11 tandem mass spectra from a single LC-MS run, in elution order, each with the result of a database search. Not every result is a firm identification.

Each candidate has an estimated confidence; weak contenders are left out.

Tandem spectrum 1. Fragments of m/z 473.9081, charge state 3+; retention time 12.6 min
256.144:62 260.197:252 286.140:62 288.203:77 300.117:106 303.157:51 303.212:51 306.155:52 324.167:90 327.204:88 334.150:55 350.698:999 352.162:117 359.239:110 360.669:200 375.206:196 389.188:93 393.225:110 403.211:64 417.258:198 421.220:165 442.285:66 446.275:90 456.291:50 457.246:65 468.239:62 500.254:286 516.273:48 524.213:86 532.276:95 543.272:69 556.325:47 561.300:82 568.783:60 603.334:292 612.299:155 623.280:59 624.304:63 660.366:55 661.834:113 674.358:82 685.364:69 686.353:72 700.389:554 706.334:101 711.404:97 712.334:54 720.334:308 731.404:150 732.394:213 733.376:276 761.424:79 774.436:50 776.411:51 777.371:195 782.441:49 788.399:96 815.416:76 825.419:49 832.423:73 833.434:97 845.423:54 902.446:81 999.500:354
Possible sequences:
1. PVSHPSDPWNKR [99%]
Protein's organism: Myxococcus xanthus
Observed mass: 1418.702 Da
Cleavage: one end was not made by the enzyme
Identified fragments:
| m/z | ion |
|---|---|
| 303.212 | y2 |
| 417.258 | y3 |
| 603.334 | y4 |
| 700.389 | y5 |
| 350.698 | y5(2+) |
| 815.416 | y6 |
| 902.446 | y7 |
| 999.500 | y8 |
| 500.254 | y8(2+) |
| 568.783 | y9(2+) |
| 612.299 | y10(2+) |
| 661.834 | y11(2+) |
| 421.220 | b4 |
| 303.157 | b6(2+) |
| 720.334 | b7 |
| 360.669 | b7(2+) |
| 403.211 | b4-H2O |
| 393.225 | a4 |
| 300.117 | internal-PSD |
| 306.155 | internal-VSH-H2O |
| 324.167 | internal-VSH |

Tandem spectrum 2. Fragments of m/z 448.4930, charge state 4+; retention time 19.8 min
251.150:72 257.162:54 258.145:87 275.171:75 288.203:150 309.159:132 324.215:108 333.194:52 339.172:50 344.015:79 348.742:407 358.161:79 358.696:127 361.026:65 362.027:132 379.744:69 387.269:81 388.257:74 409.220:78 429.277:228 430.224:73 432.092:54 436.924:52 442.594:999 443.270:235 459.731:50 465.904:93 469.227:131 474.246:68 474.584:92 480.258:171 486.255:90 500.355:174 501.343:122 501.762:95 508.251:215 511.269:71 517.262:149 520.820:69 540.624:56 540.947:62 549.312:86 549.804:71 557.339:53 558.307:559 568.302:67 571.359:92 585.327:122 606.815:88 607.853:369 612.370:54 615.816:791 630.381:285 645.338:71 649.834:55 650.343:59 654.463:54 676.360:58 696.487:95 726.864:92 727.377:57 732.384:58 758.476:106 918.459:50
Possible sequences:
1. KLPGPSLT[-18.0106]PSDVHAYAR [20%]
2. KLPGPS[-18.0106]LTPSDVHAYAR [20%]
Observed mass: 1789.943 Da
Identified fragments for the leading candidate:
| m/z | ion |
|---|---|
| 409.220 | y3 |
| 480.258 | y4 |
| 309.159 | y5(2+) |
| 358.696 | y6(2+) |
| 918.459 | y8 |
| 459.731 | y8(2+) |
| 508.251 | y9(2+) |
| 339.172 | y9(3+) |
| 649.834 | y12(2+) |
| 465.904 | y13(3+) |
| 726.864 | y14(2+) |
| 517.262 | y15(3+) |

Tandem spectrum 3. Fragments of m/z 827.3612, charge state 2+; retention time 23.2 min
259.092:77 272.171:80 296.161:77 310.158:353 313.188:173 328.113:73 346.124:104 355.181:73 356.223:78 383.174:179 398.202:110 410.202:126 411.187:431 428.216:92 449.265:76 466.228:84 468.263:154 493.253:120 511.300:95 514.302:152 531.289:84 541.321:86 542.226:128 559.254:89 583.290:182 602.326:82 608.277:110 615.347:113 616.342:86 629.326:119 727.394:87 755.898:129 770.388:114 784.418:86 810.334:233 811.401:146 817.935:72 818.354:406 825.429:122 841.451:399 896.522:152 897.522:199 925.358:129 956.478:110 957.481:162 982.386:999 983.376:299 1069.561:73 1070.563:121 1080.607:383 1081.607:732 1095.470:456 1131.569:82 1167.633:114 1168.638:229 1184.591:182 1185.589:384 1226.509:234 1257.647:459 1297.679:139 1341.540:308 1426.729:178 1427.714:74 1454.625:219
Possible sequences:
1. QALDMLGDSDD[+57.0215]FNR [25%]
Observed mass: 1652.708 Da
Identified fragments:
| m/z | ion |
|---|---|
| 608.277 | y4 |
| 810.334 | y6 |
| 925.358 | y7 |
| 982.386 | y8 |
| 1095.470 | y9 |
| 1226.509 | y10 |
| 1341.540 | y11 |
| 1454.625 | y12 |
| 313.188 | b3 |
| 428.216 | b4 |
| 559.254 | b5 |
| 296.161 | b3-NH3 |
| 410.202 | b4-H2O |
| 411.187 | b4-NH3 |
| 542.226 | b5-NH3 |
| 818.354 | prec-H2O(2+) |

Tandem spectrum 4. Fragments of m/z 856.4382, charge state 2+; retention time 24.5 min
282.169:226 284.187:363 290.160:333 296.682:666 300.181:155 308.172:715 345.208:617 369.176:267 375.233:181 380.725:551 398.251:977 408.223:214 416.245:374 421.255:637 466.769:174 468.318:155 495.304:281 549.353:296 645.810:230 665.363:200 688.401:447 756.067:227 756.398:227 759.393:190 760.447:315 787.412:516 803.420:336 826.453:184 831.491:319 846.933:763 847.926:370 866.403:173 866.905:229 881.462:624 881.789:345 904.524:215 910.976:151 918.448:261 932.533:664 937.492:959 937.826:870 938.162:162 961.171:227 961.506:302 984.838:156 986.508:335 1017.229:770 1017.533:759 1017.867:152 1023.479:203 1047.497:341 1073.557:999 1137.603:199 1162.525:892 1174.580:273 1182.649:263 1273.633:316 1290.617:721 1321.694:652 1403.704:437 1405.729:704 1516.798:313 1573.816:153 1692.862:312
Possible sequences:
1. HGLLKDEDDLAESLR isolated at M+1 [99%]
Protein's organism: Myxococcus xanthus
Observed mass: 1710.862 Da (M+1 peak)
Identified fragments:
| m/z | ion |
|---|---|
| 375.233 | y3 |
| 688.401 | y6 |
| 803.420 | y7 |
| 918.448 | y8 |
| 1047.497 | y9 |
| 1162.525 | y10 |
| 1290.617 | y11 |
| 645.810 | y11(2+) |
| 1403.704 | y12 |
| 1516.798 | y13 |
| 1573.816 | y14 |
| 787.412 | y14(2+) |
| 308.172 | b3 |
| 421.255 | b4 |
| 549.353 | b5 |
| 1023.479 | b9 |
| 290.160 | b3-H2O |
| 846.933 | prec-H2O(2+) |

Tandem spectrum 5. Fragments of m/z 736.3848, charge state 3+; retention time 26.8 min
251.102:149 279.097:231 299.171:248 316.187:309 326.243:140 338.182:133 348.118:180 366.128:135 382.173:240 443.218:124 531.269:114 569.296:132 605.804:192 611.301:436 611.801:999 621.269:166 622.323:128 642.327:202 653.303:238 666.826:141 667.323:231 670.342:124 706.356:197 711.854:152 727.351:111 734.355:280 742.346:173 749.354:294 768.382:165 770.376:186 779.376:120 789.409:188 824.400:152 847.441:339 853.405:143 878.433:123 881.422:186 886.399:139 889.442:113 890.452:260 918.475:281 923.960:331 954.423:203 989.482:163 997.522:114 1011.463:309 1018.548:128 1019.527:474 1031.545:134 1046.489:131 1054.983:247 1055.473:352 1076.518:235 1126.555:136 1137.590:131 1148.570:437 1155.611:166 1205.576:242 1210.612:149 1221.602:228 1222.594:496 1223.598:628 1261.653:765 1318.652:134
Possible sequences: not identified
Observed mass: 2206.133 Da

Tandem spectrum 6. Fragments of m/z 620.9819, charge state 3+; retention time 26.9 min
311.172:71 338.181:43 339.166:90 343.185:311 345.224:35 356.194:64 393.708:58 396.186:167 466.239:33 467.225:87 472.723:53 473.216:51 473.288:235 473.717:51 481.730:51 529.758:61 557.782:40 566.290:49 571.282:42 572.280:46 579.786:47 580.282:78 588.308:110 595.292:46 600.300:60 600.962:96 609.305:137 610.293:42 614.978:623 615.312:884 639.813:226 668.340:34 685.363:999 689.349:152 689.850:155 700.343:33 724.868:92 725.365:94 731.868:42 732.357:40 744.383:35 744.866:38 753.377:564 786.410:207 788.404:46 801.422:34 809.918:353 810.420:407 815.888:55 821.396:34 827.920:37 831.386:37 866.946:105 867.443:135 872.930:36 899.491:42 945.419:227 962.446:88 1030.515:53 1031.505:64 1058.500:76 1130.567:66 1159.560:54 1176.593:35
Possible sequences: none found
Observed mass: 1859.924 Da

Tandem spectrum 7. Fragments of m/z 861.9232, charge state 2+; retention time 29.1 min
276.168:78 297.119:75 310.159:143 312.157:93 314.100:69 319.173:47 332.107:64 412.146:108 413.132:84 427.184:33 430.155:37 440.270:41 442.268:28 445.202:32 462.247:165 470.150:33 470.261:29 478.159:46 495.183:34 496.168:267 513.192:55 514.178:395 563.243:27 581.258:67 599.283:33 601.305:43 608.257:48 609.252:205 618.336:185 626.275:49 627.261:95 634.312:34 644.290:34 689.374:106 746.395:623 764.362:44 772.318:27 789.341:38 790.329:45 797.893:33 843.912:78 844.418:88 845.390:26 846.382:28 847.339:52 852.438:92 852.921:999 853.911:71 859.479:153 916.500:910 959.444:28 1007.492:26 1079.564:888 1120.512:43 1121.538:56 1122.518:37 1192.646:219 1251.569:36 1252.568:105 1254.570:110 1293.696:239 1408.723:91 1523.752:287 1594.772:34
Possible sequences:
1. QAN[+0.9840]DTLYGLGAGVWTR [98%]
Observed mass: 1721.832 Da
Identified fragments:
| m/z | ion |
|---|---|
| 276.168 | y2 |
| 462.247 | y3 |
| 618.336 | y5 |
| 689.374 | y6 |
| 746.395 | y7 |
| 859.479 | y8 |
| 916.500 | y9 |
| 1079.564 | y10 |
| 1192.646 | y11 |
| 1293.696 | y12 |
| 1408.723 | y13 |
| 1523.752 | y14 |
| 797.893 | y15(2+) |
| 430.155 | b4 |
| 644.290 | b6 |
| 601.305 | y5-NH3 |
| 297.119 | b3-H2O |
| 412.146 | b4-H2O |
| 413.132 | b4-NH3 |
| 513.192 | b5-H2O |
| 514.178 | b5-NH3 |
| 626.275 | b6-H2O |
| 627.261 | b6-NH3 |
| 789.341 | b7-H2O |
| 790.329 | b7-NH3 |
| 847.339 | b8-NH3 |
| 959.444 | b9-H2O |
| 852.921 | prec-H2O(2+) |
| 314.100 | internal-N[+0.9840]DT-H2O |
| 332.107 | internal-N[+0.9840]DT |

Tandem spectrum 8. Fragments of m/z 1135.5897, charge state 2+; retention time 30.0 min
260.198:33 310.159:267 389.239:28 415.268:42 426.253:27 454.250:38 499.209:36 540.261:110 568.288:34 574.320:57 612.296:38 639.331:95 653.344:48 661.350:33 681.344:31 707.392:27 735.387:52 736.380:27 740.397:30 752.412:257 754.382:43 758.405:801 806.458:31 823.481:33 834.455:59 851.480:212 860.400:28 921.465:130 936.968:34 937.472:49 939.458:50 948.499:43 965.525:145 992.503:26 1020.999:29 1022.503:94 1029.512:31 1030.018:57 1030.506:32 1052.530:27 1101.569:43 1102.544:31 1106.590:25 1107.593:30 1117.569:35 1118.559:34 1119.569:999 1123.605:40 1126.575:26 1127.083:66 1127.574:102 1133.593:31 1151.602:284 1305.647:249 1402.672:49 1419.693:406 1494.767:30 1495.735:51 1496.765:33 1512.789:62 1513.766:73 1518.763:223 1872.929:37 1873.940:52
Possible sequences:
1. VLGQK[+226.0776]VNWPTYPSGQELK [90%]
Protein's organism: Myxococcus xanthus
Observed mass: 2269.165 Da
Identified fragments:
| m/z | ion |
|---|---|
| 260.198 | y2 |
| 389.239 | y3 |
| 574.320 | y5 |
| 661.350 | y6 |
| 758.405 | y7 |
| 921.465 | y8 |
| 1119.569 | y10 |
| 1305.647 | y11 |
| 1419.693 | y12 |
| 1518.763 | y13 |
| 1872.929 | y14 |
| 936.968 | y14(2+) |
| 1029.512 | y16(2+) |
| 752.412 | b5 |
| 851.480 | b6 |
| 965.525 | b7 |
| 1151.602 | b8 |
| 740.397 | y7-H2O |
| 1102.544 | y10-NH3 |
| 1402.672 | y12-NH3 |
| 1020.999 | y16-NH3(2+) |
| 735.387 | b5-NH3 |
| 834.455 | b6-NH3 |
| 948.499 | b7-NH3 |
| 1133.593 | b8-H2O |
| 1494.767 | b11-H2O |
| 1495.735 | b11-NH3 |
| 823.481 | a6 |
| 1123.605 | a8 |
| 1126.575 | prec-H2O(2+) |
| 1127.083 | prec-NH3(2+) |
| 426.253 | internal-K[+226.0776]V-CO |
| 454.250 | internal-K[+226.0776]V |
| 540.261 | internal-GQK[+226.0776] |
| 568.288 | internal-K[+226.0776]VN |
| 612.296 | internal-PSGQEL |
| 639.331 | internal-GQK[+226.0776]V |
| 653.344 | internal-LGQK[+226.0776] |
| 937.472 | y14(2+)+i |
| 1030.018 | y16(2+)+i |
| 1873.940 | y14+i |

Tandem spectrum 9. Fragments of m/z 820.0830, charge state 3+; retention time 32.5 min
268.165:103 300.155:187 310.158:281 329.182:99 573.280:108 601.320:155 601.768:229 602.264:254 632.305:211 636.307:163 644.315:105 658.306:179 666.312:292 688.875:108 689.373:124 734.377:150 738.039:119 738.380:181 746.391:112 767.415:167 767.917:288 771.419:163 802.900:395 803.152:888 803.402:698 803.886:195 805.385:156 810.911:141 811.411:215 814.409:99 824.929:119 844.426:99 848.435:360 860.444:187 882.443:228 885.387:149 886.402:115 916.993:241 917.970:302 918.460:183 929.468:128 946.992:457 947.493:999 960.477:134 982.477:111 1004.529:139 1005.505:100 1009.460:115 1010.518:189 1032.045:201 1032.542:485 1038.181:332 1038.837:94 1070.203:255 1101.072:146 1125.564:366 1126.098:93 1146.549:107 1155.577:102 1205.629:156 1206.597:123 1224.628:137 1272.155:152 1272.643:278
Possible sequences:
1. FVK[+226.0776]AVSFGTAVDGALDHGEALK [40%]
Observed mass: 2457.227 Da
Identified fragments:
| m/z | ion |
|---|---|
| 1010.518 | y10 |
| 1125.564 | y11 |
| 1224.628 | y12 |
| 844.426 | y17(2+) |
| 929.468 | y19(2+) |
| 738.039 | y20(3+) |
| 601.320 | b3 |
| 771.419 | b5 |
| 1005.505 | b7 |
| 1206.597 | y12-H2O |
| 1146.549 | b9-NH3 |
| 814.409 | prec-NH3(3+) |
| 738.380 | y20(3+)+i |

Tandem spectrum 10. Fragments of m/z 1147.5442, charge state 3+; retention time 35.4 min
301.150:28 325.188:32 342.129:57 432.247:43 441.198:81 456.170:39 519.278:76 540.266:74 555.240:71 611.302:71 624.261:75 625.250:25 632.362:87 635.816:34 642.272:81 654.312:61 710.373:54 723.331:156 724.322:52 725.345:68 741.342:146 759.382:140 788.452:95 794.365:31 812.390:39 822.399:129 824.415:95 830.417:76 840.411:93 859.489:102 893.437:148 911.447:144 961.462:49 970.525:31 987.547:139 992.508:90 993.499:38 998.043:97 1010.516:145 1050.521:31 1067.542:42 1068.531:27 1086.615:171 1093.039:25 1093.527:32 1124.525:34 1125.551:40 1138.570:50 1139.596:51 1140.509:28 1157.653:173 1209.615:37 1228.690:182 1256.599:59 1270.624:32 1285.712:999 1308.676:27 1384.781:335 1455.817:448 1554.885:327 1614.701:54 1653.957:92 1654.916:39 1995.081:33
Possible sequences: no confident match
Observed mass: 3439.611 Da

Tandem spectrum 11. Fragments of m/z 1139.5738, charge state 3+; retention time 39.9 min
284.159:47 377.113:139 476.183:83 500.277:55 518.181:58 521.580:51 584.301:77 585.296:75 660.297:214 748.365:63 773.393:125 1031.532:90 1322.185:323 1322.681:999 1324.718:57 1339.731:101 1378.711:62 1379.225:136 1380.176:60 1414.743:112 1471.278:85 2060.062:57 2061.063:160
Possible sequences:
1. C[+57.0215]TDVLAIPTSAVQPSMN[+0.9840]LAQSSAVLLYLC[+57.0215]HR [55%]
2. C[+57.0215]TDVLAIPTSAVQPSMNLAQ[+0.9840]SSAVLLYLC[+57.0215]HR [5%]
3. C[+57.0215]TDVLAIPTSAVQ[+0.9840]PSMNLAQSSAVLLYLC[+57.0215]HR [5%]
Observed mass: 3415.700 Da
Identified fragments for the leading candidate:
| m/z | ion |
|---|---|
| 585.296 | y4 |
| 748.365 | y5 |
| 2061.063 | y18 |
| 1322.681 | y24(2+) |
| 1379.225 | y25(2+) |
| 1414.743 | y26(2+) |
| 1471.278 | y27(2+) |
| 377.113 | b3 |
| 476.183 | b4 |
| 660.297 | b6 |
| 773.393 | b7 |

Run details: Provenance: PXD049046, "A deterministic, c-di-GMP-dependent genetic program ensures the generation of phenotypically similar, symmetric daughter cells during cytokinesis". Sample source (organism): Myxococcus xanthus. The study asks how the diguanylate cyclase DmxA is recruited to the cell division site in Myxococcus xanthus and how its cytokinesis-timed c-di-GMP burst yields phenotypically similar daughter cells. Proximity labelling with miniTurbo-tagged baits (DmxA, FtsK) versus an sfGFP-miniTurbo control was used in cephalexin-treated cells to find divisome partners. Cells with biotin 100 µM and cephalexin 35 µg/ml for 4 h; RIPA lysis, streptavidin bead enrichment, on-bead trypsin digest, C18 desalting; nanoLC C18 40 min gradient, Orbitrap Exploris 480, data-dependent acquisition. Sample details: material: cells; treatment: biotin 100 µM and cephalexin 35 µg/ml; time: 4 h; medium: 1% CTT liquid medium; extract: streptavidin enrichment of biotinylated proteins, on-bead tryptic digest. Protein cleavage by trypsin. Mass spectrometer: Orbitrap Exploris 480. Fragmentation method: HCD.